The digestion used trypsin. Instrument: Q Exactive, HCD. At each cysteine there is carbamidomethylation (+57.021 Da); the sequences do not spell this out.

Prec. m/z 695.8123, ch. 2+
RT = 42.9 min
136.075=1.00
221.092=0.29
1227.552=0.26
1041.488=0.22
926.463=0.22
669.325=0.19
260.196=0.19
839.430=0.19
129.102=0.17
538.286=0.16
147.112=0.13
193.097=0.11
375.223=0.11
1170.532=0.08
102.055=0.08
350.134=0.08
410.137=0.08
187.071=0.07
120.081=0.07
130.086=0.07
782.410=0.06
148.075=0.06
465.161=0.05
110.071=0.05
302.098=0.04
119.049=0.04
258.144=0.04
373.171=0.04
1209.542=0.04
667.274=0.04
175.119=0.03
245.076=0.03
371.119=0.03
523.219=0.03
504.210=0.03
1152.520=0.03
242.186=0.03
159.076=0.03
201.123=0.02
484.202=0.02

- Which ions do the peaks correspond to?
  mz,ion
147.112,y1
260.196,y2
375.223,y3
538.286,y4
669.325,y5
782.410,y6
839.430,y7
926.463,y8
1041.488,y9
1170.532,y10
1227.552,y11
221.092,b2
350.134,b3
465.161,b4
129.102,y1-H2O
130.086,y1-NH3
242.186,y2-H2O
1152.520,y10-H2O
1209.542,y11-H2O
193.097,a2
159.076,int. GE-CO
187.071,int. GE
245.076,int. ED
258.144,int. SGL
302.098,int. GED
373.171,int. DSGL
410.137,int. MYD
523.219,int. LMYD
102.055,imm(E)
136.075,imm(Y)

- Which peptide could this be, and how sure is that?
  YGEDSGLMYDLK - almost certain